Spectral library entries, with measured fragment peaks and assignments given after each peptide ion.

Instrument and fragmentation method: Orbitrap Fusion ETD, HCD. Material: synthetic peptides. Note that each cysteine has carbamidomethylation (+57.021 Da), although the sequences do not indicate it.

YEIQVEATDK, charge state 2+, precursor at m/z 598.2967
m_z 105.066 height 3
m_z 129.102 height 4 assignment y1-H2O
m_z 131.118 height 3
m_z 136.076 height 60 assignment Imm-Y
m_z 147.113 height 6 assignment y1
m_z 183.149 height 4
m_z 202.086 height 6
m_z 211.143 height 3
m_z 215.139 height 3
m_z 216.097 height 4
m_z 225.123 height 4
m_z 242.150 height 15 assignment internal IQ
m_z 262.139 height 7 assignment y2
m_z 265.118 height 79 assignment a2
m_z 293.113 height 100 assignment b2
m_z 353.182 height 4
m_z 363.186 height 11 assignment y3
m_z 386.693 height 5 assignment y7-H2O²⁺
m_z 406.196 height 8 assignment b3
m_z 416.213 height 3 assignment y4-H2O
m_z 423.225 height 3
m_z 434.224 height 21 assignment y4
m_z 452.242 height 9 assignment y8²⁺
m_z 534.257 height 4 assignment b4
m_z 541.252 height 6
m_z 545.259 height 7 assignment y5-H2O
m_z 563.266 height 30 assignment y5
m_z 589.288 height 4 assignment parent-H2O²⁺
m_z 644.312 height 3
m_z 662.335 height 55 assignment y6
m_z 772.381 height 10 assignment y7-H2O
m_z 773.367 height 25 assignment y7-NH3
m_z 790.393 height 53 assignment y7
m_z 855.414 height 3
m_z 868.439 height 5
m_z 903.477 height 88 assignment y8
m_z 980.471 height 7
m_z 985.441 height 4
m_z 1014.506 height 4 assignment y9-H2O
m_z 1032.519 height 19 assignment y9
Est. probability: 99%

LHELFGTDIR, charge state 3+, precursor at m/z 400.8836
m_z 110.071 height 13 assignment Imm-H
m_z 120.081 height 100 assignment Imm-F
m_z 129.102 height 8
m_z 147.112 height 7
m_z 157.097 height 6
m_z 166.061 height 8
m_z 169.133 height 5
m_z 175.119 height 20 assignment y1
m_z 185.092 height 9
m_z 201.123 height 8
m_z 215.140 height 6
m_z 223.154 height 6 assignment a2
m_z 233.144 height 9
m_z 234.122 height 7
m_z 251.150 height 37 assignment b2
m_z 260.197 height 5
m_z 267.108 height 11 assignment internal HE
m_z 271.177 height 5 assignment y2-NH3
m_z 272.147 height 17 assignment y5-H2O²⁺
m_z 284.168 height 5
m_z 288.203 height 100 assignment y2
m_z 340.907 height 7
m_z 357.185 height 13
m_z 362.181 height 10 assignment b3-H2O
m_z 380.192 height 68 assignment b3
m_z 382.191 height 7
m_z 403.229 height 27 assignment y3
m_z 408.187 height 10
m_z 465.281 height 6 assignment a4
m_z 482.238 height 7
m_z 493.276 height 27 assignment b4
m_z 502.340 height 7
m_z 504.276 height 9 assignment y4
m_z 543.287 height 35 assignment y5-H2O
m_z 561.299 height 31 assignment y5
m_z 603.360 height 5
m_z 615.429 height 9
m_z 690.357 height 11 assignment y6-H2O
m_z 701.453 height 5
m_z 702.457 height 35
Est. probability: 99%

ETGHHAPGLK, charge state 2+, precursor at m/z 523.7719
m_z 110.072 height 3 assignment Imm-H
m_z 129.102 height 12 assignment y1-H2O
m_z 130.086 height 8 assignment y1-NH3
m_z 147.113 height 16 assignment y1
m_z 209.091 height 3
m_z 226.118 height 7 assignment internal APG
m_z 254.149 height 3
m_z 339.200 height 3 assignment internal APGL
m_z 379.171 height 7
m_z 380.219 height 7 assignment y7²⁺
m_z 391.207 height 3
m_z 397.182 height 3 assignment a4
m_z 407.167 height 4 assignment b4-H2O
m_z 408.728 height 9 assignment y8²⁺
m_z 414.270 height 23 assignment y4
m_z 425.175 height 5 assignment b4
m_z 427.716 height 3
m_z 433.239 height 5
m_z 459.250 height 11 assignment y9²⁺
m_z 485.309 height 12 assignment y5
m_z 501.283 height 3
m_z 505.762 height 14
m_z 514.767 height 100 assignment parent-H2O²⁺
m_z 516.232 height 5
m_z 544.224 height 7 assignment b5-H2O
m_z 548.264 height 7
m_z 562.238 height 5 assignment b5
m_z 615.260 height 11 assignment b6-H2O
m_z 622.366 height 13 assignment y6
m_z 633.268 height 8 assignment b6
m_z 687.343 height 7
m_z 708.298 height 12
m_z 769.337 height 5 assignment b8-H2O
m_z 774.372 height 13
m_z 816.443 height 4 assignment y8
m_z 821.382 height 12
m_z 873.442 height 3
m_z 882.422 height 5 assignment b9-H2O
m_z 900.426 height 7 assignment b9
m_z 932.418 height 4
Est. probability: 99%